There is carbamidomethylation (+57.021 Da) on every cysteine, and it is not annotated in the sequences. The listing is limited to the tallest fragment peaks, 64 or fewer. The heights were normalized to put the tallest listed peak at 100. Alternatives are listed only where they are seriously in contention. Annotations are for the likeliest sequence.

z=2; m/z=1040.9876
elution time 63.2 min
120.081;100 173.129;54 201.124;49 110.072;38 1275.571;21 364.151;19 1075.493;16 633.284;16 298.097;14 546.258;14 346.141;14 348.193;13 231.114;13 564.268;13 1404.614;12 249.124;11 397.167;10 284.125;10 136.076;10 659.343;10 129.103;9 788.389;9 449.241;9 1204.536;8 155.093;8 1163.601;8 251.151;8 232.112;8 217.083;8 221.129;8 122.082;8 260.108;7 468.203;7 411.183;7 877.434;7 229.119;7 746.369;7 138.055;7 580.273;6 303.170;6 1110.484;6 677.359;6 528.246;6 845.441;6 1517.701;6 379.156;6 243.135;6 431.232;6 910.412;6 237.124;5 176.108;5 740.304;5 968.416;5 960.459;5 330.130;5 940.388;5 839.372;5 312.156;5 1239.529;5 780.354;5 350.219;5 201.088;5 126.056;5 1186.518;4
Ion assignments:
  237.124 y2
  633.284 y5
  746.369 y6
  845.441 y7
  960.459 y8
  1075.493 y9
  1204.536 y10
  1275.571 y11
  1404.614 y12
  1517.701 y13
  201.124 b2
  348.193 b3
  449.241 b4
  564.268 b5
  677.359 b6
  877.434 b8
  1186.518 y10-H2O
  431.232 b4-H2O
  546.258 b5-H2O
  659.343 b6-H2O
  788.389 b7-H2O
  173.129 a2
  201.088 internal EA
  217.083 internal TD
  221.129 internal FT-CO
  229.119 internal DL
  231.114 internal FT-H2O
  232.112 internal CV-CO
  243.135 internal LE
  249.124 internal FT
  251.151 internal LH
  260.108 internal CV
  298.097 internal HC
  330.130 internal EAE
  346.141 internal FTD-H2O
  350.219 internal VLH
  364.151 internal FTD
  397.167 internal HCV
  411.183 internal LHC
  468.203 internal HCVA
  110.072 Imm-H
  120.081 Imm-F
Call: SLFTDLEAEN[Deamidated]DVLHCVAF
Conf.: almost certain
Mods: deamidation on N10 | Molecular formula: C92H137N21O32S | Calculated mass: 2079.9459 Da | Source protein: Alpha-2-macroglobulin (A2M, P01023) | Protein's organism: Homo sapiens

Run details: The sample derives from Homo sapiens. Experimental condition: material: cerebrospinal fluid; extract: strong anion exchange eluate, 0.8 M NaCl, chondroitinase ABC; method: Q Exactive, HCD. The spectra were recorded with HCD fragmentation.